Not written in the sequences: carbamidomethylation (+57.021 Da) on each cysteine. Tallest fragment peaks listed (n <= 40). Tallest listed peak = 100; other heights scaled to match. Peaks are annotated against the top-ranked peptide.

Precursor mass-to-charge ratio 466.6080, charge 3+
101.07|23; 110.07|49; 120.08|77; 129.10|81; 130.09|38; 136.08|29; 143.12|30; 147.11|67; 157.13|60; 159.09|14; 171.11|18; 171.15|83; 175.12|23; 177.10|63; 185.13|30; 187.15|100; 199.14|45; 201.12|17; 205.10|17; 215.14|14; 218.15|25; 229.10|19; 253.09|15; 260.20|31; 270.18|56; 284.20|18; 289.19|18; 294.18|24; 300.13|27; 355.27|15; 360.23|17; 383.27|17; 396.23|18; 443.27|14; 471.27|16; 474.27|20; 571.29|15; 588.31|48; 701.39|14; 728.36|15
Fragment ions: 147.11 y1, 218.15 y2, 289.19 y3, 360.23 y4, 474.27 y5, 588.31 y6, 701.39 y7, 199.14 b2, 270.18 b3, 383.27 b4, 129.10 y1-H2O, 130.09 y1-NH3, 201.12 y2-NH3, 571.29 y6-NH3, 171.15 a2, 355.27 a4, 284.20 internal VAI, 300.13 internal NNA
Best match: VVAIVSGALNNAAAK [0.99]
Calculated monoisotopic mass: 1396.8038 Da | Precursor error: -1.2 ppm | Cleavages seen: 10 of 14 | From protein: Serine--tRNA ligase, cytoplasmic (NCU01443, Q7RWF9) | Position in protein: 326-340 | Measured neutral mass: 1396.802 Da

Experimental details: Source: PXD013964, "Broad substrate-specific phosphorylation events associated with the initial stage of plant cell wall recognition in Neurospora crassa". The sample was taken from Neurospora crassa. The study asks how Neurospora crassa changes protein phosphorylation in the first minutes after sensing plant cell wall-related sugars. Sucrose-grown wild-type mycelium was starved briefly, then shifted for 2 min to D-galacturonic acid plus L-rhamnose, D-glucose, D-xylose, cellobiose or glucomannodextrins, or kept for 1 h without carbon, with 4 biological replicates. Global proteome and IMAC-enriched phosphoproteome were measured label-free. Conditions of this sample: strain: FGSC 2489; genotype: wild type; medium: Vogel's salts, pre-grown on 2% sucrose; treatment: cellobiose; dose: 0.5%; time: 2 minute. Digestion: trypsin. Spectra from Q Exactive.